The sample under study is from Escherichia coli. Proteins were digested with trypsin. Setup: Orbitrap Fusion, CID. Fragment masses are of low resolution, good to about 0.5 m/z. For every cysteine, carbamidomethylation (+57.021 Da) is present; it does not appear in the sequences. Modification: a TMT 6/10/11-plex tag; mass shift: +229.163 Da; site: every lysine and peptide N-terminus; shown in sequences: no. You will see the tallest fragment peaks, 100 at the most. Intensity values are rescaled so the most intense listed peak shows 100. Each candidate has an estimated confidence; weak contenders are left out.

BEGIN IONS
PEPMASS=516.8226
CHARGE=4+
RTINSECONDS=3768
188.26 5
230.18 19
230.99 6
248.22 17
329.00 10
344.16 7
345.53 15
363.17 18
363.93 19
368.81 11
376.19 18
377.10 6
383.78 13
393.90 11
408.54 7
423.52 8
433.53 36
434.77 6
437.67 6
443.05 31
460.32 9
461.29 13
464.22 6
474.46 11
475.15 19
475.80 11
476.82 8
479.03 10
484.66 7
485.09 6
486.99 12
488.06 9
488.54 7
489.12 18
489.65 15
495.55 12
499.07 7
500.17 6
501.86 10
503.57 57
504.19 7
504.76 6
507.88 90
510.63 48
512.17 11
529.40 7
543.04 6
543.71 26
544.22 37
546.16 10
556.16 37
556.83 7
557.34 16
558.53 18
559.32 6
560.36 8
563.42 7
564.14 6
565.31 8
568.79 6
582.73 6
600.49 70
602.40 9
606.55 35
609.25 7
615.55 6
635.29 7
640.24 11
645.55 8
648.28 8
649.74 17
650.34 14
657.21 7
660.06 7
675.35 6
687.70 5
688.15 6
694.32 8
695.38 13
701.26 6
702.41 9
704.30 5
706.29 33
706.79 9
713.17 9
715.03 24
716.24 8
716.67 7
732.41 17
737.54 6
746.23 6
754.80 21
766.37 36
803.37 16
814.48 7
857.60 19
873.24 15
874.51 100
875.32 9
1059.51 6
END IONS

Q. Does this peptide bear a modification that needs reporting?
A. The answer is no.

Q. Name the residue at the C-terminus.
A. Residue: lysine (K).

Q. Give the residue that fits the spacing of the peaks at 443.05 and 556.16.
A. Observed difference: 113.11. Matching residue: leucine or isoleucine (L/I). Residue mass: 113.08.

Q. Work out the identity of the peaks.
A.
y1: 376.19
y3: 564.14
y8++: 475.15
y9++: 544.22
y10++: 600.49
y11++: 649.74
y11+++: 433.53
y12++: 706.29
y13++: 754.80
y13+++: 503.57
b1: 329.00
b2: 443.05
b3: 556.16
b5: 766.37
b8++: 558.53
b12++: 694.32
y3-H2O: 546.16
y6-H2O: 803.37
b4-H2O: 635.29
y1 iso1: 377.10

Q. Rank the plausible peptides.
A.
1. VNLPLVLHGASGLSTK (prob. 99%)

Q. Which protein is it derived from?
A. D-tagatose-1,6-bisphosphate aldolase subunit GatY (gatY, Q8X4R2), residues 201 to 216.

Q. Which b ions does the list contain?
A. b1, b2, b3, b5, b8 and b12.

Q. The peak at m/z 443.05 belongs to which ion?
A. The peak at m/z 443.05 belongs to b2, i.e. the first 2 residues (VN), charge 1+.